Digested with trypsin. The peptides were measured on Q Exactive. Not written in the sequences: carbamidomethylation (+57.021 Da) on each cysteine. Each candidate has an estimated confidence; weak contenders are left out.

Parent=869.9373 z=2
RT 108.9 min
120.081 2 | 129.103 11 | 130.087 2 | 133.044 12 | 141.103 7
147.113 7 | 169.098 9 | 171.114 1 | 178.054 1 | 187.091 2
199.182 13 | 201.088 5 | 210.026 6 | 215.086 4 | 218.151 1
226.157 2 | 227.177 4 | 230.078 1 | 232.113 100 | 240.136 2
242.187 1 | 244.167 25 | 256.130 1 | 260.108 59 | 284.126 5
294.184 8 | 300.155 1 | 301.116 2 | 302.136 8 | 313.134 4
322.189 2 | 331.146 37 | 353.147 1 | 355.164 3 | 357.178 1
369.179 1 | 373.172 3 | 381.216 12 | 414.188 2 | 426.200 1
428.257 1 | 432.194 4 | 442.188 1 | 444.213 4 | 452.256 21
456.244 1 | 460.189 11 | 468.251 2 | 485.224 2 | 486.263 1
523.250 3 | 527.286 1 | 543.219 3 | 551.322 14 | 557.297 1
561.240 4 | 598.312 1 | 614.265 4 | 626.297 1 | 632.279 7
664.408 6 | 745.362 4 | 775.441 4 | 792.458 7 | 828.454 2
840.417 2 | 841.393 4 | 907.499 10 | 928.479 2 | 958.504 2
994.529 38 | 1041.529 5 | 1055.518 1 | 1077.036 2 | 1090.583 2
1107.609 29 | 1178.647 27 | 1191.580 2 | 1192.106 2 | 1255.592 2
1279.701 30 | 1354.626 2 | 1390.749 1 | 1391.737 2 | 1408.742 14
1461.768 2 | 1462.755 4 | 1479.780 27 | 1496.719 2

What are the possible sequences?
CVAETALSDQLVASFK 99%

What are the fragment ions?
Imm-F = 120.081, y1-H2O = 129.103, y1-NH3 = 130.087, a1 = 133.044, y1 = 147.113, internal-VA = 171.114, internal-AE = 201.088, a2 = 232.113, b2 = 260.108, internal-AET-H2O = 284.126, y2 = 294.184, internal-VAE = 300.155, internal-AET = 302.136, b3-H2O = 313.134, b3 = 331.146, internal-DQL = 357.178, internal-AETA = 373.172, y3 = 381.216, a4 = 432.194, internal-LSDQ = 444.213, y4 = 452.256, b4 = 460.189, b5-H2O = 543.219, y5 = 551.322, b5 = 561.240, b6-H2O = 614.265, b6 = 632.279, y6 = 664.408, b7 = 745.362, y7-NH3 = 775.441, y7 = 792.458, y8 = 907.499, y9 = 994.529, y10-NH3 = 1090.583, y10 = 1107.609, y11 = 1178.647, y12 = 1279.701, y13-H2O = 1390.749, y13 = 1408.742, y14-H2O = 1461.768, y14-NH3 = 1462.755, y14 = 1479.780

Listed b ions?
b2, b3, b4, b5, b6 and b7.

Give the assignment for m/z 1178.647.
The signal at m/z 1178.647 is annotated y11: the last 11 residues (ALSDQLVASFK), charge 1+.

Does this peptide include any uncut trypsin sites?
None.

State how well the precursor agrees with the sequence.
The theoretical value, m/z 869.9376, yields a relative error of -0.4 ppm.